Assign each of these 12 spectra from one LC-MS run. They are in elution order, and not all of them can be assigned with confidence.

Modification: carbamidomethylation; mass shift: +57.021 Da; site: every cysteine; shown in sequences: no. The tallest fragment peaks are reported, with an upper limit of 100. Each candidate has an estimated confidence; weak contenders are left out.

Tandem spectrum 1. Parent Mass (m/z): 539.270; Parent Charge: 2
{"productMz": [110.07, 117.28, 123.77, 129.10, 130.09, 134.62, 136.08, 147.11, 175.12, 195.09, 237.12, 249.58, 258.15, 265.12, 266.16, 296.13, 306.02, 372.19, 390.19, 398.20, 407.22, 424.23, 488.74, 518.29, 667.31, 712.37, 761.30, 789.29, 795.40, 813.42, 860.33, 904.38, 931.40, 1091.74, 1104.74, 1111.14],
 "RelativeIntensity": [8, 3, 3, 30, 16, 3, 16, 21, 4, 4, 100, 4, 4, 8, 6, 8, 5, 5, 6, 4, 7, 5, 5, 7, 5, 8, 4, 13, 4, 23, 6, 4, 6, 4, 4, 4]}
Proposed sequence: TYTGHKNEK
Certainty: secure
Other possibilities: none
Formula: C46H72N14O16
Annotation: 110.07 -> H immonium, 129.10 -> y1-H2O+, 130.09 -> y1-NH3+, 136.08 -> Y immonium, 147.11 -> y1+, 195.09 -> int(GH), 237.12 -> a2+, 258.15 -> y2-H2O+, 265.12 -> b2+, 266.16 -> int(HK), 296.13 -> int(TGH), 372.19 -> y3-H2O+, 390.19 -> y3+, 398.20 -> y7-H2O++, 407.22 -> y7++, 424.23 -> int(TGHK), 488.74 -> y8++, 518.29 -> y4+, 712.37 -> y6+, 795.40 -> y7-H2O+, 813.42 -> y7+

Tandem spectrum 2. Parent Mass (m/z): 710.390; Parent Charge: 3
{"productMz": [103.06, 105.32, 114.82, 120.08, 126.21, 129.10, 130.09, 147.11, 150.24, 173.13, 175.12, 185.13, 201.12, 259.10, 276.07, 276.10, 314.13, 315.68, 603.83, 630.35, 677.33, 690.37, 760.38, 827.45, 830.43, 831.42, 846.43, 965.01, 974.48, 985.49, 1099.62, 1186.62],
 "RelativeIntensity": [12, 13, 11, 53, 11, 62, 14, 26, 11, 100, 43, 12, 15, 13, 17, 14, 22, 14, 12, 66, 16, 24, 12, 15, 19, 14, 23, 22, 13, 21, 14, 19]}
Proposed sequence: SIGDLDLKTSGVIAEPETKR
Certainty: probable
Other possibilities: none
Formula: C91H157N25O33
Annotation: 173.13 -> a2+, 175.12 -> y1+, 185.13 -> int(IA), 201.12 -> b2+, 315.68 -> y5++, 630.35 -> y5+, 830.43 -> y7+, 965.01 -> y18++, 1099.62 -> y10+, 1186.62 -> b12+

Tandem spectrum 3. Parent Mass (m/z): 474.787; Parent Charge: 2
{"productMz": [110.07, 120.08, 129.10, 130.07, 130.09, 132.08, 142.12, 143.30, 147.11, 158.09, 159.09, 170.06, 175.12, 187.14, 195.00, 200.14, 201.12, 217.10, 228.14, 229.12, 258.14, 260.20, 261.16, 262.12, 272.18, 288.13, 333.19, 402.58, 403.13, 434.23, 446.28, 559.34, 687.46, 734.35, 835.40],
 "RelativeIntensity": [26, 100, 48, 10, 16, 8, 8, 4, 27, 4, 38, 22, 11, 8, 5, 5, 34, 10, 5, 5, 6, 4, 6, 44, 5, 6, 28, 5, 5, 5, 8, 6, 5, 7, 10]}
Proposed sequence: FNIKLWK
Certainty: favoured
Other possibilities: none
Annotation: 120.08 -> F immonium, 129.10 -> y1-H2O+, 130.09 -> y1-NH3+, 147.11 -> y1+, 159.09 -> W immonium, 200.14 -> int(NI-CO), 228.14 -> int(NI), 262.12 -> b2+, 333.19 -> y2+, 446.28 -> y3+, 687.46 -> y5+

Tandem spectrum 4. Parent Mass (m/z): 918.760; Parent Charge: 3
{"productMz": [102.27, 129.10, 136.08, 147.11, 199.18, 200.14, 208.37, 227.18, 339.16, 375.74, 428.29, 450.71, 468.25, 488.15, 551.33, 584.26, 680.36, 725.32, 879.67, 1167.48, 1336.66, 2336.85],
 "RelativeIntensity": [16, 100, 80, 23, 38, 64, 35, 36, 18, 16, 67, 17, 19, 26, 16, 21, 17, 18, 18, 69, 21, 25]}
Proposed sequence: unknown

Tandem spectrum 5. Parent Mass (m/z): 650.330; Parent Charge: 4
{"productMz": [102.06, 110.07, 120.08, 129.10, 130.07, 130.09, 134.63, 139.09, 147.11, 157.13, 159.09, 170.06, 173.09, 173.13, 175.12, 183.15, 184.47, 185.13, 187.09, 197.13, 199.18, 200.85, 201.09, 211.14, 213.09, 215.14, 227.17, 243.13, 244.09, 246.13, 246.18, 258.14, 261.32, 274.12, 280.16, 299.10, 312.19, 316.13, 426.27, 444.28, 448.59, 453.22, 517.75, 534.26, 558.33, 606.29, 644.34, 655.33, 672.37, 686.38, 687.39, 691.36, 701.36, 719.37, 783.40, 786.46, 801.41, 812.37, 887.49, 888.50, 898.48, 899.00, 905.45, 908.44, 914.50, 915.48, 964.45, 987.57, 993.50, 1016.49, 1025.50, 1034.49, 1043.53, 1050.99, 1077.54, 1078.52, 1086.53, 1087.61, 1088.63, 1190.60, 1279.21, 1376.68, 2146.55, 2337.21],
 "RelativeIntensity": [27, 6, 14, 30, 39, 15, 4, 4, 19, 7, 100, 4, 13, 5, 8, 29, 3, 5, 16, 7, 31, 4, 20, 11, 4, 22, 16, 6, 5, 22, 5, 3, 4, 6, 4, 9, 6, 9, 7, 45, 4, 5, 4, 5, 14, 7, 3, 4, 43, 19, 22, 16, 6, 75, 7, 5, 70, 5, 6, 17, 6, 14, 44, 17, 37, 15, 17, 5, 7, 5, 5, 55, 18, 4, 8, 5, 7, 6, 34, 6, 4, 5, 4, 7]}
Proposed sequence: ILAEADGLSTNHWLIGTDKCVER
Certainty: secure
Other possibilities: none
Formula: C112H180N32O37S
Annotation: 102.06 -> E immonium, 110.07 -> H immonium, 159.09 -> W immonium, 175.12 -> y1+, 199.18 -> a2+, 227.17 -> b2+, 691.36 -> y5+, 908.44 -> y15++, 964.45 -> y8+, 993.50 -> y17++, 1050.99 -> y18++, 1077.54 -> y9+, 1086.53 -> y19++, 1190.60 -> y10+, 1376.68 -> y11+
Probable second peptide in the scan: KGFSEGLWEIENNPTVK, 3+, precursor 650.00. Ions: 147.11 -> y1+, 246.18 -> y2+, 444.28 -> y4+, 606.29 -> b6+, 672.37 -> y6+, 719.37 -> b7+, 801.41 -> y7+, 905.45 -> b8+, 914.50 -> y8+, 1034.49 -> b9+, 1043.53 -> y9+

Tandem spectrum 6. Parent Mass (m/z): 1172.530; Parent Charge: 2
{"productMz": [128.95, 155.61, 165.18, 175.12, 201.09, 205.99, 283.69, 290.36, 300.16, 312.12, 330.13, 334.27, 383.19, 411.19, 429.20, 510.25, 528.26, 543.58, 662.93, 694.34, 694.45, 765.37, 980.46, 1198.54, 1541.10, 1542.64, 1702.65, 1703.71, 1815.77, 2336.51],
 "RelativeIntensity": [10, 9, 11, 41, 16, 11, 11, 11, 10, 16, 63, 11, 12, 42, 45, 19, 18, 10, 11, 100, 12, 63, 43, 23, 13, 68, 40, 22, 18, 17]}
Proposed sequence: unknown

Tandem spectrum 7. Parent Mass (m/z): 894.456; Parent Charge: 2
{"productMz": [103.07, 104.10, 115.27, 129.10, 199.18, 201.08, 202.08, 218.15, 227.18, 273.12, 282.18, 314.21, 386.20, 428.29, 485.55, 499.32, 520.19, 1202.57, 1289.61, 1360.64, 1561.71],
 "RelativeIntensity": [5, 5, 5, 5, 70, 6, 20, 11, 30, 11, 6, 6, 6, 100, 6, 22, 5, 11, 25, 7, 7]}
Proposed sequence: no confident match

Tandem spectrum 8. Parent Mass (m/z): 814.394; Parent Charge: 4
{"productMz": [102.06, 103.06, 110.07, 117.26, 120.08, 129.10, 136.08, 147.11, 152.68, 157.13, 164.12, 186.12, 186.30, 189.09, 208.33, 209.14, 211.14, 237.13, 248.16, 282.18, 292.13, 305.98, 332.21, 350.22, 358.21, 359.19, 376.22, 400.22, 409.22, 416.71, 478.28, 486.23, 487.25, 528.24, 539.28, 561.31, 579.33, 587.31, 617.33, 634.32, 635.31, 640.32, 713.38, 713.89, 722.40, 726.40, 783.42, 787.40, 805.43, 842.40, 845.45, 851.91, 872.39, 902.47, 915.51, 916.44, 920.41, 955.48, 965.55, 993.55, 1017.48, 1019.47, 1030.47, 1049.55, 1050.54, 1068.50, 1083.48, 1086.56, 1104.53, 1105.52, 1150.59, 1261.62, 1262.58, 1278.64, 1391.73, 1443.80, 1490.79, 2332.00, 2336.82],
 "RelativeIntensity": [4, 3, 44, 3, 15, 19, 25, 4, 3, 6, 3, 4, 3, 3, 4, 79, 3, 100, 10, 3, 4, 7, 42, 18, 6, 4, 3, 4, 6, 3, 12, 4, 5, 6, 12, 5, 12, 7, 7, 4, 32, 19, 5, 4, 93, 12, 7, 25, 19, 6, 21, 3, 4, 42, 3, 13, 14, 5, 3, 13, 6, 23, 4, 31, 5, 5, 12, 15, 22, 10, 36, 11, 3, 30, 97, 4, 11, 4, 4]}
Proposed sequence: VGKDSFGNDYIENLKQNDISTEFTYQTK
Certainty: secure
Other possibilities: none
Formula: C143H216N36O51
Annotation: 102.06 -> E immonium, 120.08 -> F immonium, 129.10 -> a2+, 136.08 -> Y immonium, 147.11 -> y1+, 248.16 -> y2+, 292.13 -> int(SFG), 358.21 -> y3-H2O+, 359.19 -> y3-NH3+, 376.22 -> y3+, 400.22 -> b4+, 486.23 -> int(KQND), 487.25 -> b5+, 539.28 -> y4+, 634.32 -> b6+, 640.32 -> y5+, 787.40 -> y6+, 851.91 -> y14++, 916.44 -> y7+, 920.41 -> b9+, 1017.48 -> y8+, 1019.47 -> b18++, 1083.48 -> b10+, 1086.56 -> y18++, 1104.53 -> y9+
Probable second peptide in the scan: HVLQTFGPIPEFSR, 2+, precursor 814.43. Ions: 237.13 -> b2+, 350.22 -> b3+, 409.22 -> y3+, 478.28 -> b4+, 579.33 -> b5+, 635.31 -> y5+, 726.40 -> b6+, 845.45 -> y7+, 902.47 -> y8+, 993.55 -> b9+, 1150.59 -> y10+, 1278.64 -> y11+, 1391.73 -> y12+, 1490.79 -> y13+

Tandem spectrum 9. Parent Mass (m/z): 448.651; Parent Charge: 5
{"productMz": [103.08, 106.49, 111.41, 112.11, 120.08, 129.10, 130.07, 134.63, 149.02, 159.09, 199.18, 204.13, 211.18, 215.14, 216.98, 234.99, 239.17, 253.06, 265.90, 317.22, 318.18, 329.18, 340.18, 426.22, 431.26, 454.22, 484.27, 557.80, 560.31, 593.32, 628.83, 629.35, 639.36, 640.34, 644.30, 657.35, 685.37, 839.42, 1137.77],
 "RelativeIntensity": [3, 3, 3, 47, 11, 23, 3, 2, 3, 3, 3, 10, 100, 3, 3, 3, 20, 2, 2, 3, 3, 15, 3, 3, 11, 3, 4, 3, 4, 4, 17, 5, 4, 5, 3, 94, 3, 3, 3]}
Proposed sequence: IKWAEELIAAFKEHQQLGK
Certainty: probable
Other possibilities: none
Formula: C104H163N27O28
Annotation: 120.08 -> F immonium, 129.10 -> y1-H2O+, 159.09 -> W immonium, 204.13 -> y2+, 317.22 -> y3+, 484.27 -> y8++, 557.80 -> y9++, 593.32 -> y10++, 628.83 -> y11++, 839.42 -> y7+

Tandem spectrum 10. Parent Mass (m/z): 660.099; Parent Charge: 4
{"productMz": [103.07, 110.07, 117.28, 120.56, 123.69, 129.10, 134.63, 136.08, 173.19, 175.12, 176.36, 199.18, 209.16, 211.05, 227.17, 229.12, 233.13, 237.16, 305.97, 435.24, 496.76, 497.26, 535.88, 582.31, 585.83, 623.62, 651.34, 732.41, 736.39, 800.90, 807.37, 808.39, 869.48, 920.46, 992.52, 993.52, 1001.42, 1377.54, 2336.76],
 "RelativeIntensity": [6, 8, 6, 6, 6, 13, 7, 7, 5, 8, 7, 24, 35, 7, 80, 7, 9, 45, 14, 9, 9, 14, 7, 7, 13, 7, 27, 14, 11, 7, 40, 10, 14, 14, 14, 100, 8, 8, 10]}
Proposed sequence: unassigned

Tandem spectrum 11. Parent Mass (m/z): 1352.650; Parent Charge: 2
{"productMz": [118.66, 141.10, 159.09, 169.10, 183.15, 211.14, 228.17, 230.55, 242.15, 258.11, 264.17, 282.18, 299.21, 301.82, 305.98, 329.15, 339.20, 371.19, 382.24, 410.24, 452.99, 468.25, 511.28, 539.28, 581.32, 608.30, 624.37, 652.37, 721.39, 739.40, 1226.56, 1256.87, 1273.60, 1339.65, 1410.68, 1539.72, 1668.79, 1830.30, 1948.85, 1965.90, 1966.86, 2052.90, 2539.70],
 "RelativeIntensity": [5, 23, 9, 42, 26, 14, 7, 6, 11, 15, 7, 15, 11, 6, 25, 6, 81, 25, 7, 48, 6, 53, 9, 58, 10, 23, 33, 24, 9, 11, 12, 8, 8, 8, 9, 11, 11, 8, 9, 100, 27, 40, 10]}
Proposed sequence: APLQELSPAEEEALRMDFTSNGWL
Certainty: probable
Other possibilities: none
Formula: C119H182N30O40S
Annotation: 141.10 -> a2+, 159.09 -> W immonium, 169.10 -> b2+, 183.15 -> int(PL-CO), 211.14 -> int(PL), 242.15 -> int(LQ), 258.11 -> int(QE), 264.17 -> b3-H2O+, 282.18 -> b3+, 339.20 -> int(PLQ), 371.19 -> int(LQE), 410.24 -> b4+, 468.25 -> int(PLQE), 539.28 -> b5+, 624.37 -> a6+, 652.37 -> b6+, 721.39 -> b7-H2O+, 739.40 -> b7+, 1226.56 -> y10+, 1339.65 -> y11+, 1410.68 -> y12+, 1539.72 -> y13+, 1965.90 -> y17+

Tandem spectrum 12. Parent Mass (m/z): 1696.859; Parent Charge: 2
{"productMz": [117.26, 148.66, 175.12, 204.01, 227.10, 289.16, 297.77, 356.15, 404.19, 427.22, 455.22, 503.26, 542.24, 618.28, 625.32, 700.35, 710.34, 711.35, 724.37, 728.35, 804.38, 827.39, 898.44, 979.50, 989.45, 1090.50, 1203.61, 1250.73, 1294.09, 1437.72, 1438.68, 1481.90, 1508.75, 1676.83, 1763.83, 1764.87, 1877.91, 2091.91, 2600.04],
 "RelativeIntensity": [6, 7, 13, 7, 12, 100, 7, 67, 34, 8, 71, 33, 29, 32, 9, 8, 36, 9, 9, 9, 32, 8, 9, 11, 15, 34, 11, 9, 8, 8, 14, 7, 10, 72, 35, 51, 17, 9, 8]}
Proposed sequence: IGVPEEVSSVVCFLLSPAASFITGQSVDVDGGR
Certainty: secure
Other possibilities: none
Formula: C149H238N38O50S
Annotation: 175.12 -> y1+, 227.10 -> int(PE), 289.16 -> y3+, 356.15 -> int(PEE), 404.19 -> y4+, 455.22 -> int(VPEE), 503.26 -> y5+, 542.24 -> int(PEEVS), 618.28 -> y6+, 625.32 -> b6+, 724.37 -> b7+, 804.38 -> y8+, 898.44 -> b9+, 979.50 -> b10-H2O+, 989.45 -> y10+, 1090.50 -> y11+, 1203.61 -> y12+, 1437.72 -> y14+, 1508.75 -> y15+, 1676.83 -> y17+, 1763.83 -> y18+

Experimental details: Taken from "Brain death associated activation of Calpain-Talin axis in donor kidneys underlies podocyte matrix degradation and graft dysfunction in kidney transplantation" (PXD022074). The sample was prepared from Homo sapiens. Conditions of this sample: run type: fraction series; material: kidney cortex biopsy, pooled; fraction: gel slice 16. The digestion used trypsin. The measurements were made on Q Exactive HF.